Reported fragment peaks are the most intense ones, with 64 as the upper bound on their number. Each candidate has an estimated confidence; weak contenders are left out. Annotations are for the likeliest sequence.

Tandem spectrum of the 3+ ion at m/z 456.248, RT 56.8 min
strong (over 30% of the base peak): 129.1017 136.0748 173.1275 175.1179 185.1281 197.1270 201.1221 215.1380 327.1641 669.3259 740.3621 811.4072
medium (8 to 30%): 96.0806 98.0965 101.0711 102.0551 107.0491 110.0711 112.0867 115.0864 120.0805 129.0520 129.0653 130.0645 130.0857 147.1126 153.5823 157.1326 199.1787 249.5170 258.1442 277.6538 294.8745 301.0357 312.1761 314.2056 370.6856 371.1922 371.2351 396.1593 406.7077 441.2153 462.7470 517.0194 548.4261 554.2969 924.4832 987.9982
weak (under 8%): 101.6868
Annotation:
* 215.14 = a2
* 175.12 = y1
* 811.41 = y7
* 669.33 = y5
* 740.36 = y6
* 312.18 = y2
* 554.30 = y4
* 924.48 = y8
* 102.06 = a1
* 370.69 = y6++
* 110.07 = imm H
* 112.09 = imm R-NH3
* 462.75 = y8++
* 441.22 = y3
* 371.19 = internal LAAD
* 314.21 = internal ISI
* 277.65 = y4++
Assignment: EISILAADLEHR (99%)
Calculated monoisotopic mass: 1365.7252 Da; Share of listed intensity explained: 39%; Cleavages seen: 8 of 11; From protein: HTH cro/C1-type domain-containing protein (NITMOv2_4281, A0A0K2GI62); Measured neutral mass: 1365.722 Da; Residues the ladder does not order: E1-I4

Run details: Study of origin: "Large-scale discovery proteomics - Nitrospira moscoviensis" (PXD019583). The sample material stems from Nitrospira moscoviensis. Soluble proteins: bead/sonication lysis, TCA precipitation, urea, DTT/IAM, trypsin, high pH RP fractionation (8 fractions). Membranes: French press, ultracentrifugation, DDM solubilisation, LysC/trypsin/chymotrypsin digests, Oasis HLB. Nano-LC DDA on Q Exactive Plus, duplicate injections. Recorded for this sample: run type: fraction series; strain: M-1; genome: NZ_CP011801.1; material: cells; medium: NOB mineral salts medium with nitrite; setting: membrane bioreactor, steady state; extract: soluble protein fraction, high pH reversed-phase fractionated; fraction: high pH fraction 3. Proteolysis was carried out with trypsin.